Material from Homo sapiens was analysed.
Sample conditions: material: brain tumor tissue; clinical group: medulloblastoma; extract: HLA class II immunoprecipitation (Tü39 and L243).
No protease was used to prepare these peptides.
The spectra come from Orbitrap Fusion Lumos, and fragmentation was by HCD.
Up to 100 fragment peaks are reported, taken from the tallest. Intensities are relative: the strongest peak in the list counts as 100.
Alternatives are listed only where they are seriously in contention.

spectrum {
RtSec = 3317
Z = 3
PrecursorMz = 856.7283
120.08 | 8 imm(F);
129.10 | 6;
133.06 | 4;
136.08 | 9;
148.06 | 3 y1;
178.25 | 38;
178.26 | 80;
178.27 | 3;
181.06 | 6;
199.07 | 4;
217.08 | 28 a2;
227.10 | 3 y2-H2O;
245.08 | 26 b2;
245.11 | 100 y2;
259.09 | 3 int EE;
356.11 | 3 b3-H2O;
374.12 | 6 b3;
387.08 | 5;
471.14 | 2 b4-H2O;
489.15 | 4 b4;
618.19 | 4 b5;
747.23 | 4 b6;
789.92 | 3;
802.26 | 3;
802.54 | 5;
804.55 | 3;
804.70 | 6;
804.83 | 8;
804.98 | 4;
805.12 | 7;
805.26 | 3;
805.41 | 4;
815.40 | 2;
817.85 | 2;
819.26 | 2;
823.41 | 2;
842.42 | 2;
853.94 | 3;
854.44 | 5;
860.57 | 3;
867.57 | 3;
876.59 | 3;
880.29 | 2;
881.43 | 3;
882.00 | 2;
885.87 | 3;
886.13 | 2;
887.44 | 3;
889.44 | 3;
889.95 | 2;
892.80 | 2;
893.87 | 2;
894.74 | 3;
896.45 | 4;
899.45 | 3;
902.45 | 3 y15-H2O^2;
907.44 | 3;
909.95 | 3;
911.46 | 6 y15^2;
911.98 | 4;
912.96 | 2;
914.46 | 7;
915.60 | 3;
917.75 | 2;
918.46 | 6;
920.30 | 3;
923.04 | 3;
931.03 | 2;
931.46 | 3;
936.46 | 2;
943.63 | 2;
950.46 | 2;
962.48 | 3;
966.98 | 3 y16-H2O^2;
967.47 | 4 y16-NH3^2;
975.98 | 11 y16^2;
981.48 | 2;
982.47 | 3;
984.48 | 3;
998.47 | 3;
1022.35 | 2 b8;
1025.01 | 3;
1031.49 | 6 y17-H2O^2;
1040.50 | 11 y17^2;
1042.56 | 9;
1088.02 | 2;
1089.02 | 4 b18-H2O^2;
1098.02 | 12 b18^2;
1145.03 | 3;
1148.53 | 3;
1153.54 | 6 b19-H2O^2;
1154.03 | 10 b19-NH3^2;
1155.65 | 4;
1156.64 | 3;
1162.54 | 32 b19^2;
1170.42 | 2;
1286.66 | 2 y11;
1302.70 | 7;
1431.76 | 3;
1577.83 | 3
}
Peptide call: DEEDEEFQFIKKAKEQEAEPE
Assignment confidence: near certain, 99%
Calculated monoisotopic mass: 2567.1551 Da | Matched intensity: 45% | Bond coverage: 10 of 20 | Observed mass: 2567.163 Da | Order not fixed by the main ion series: D1-E2, F7-Q8, F9-I10, K11-A18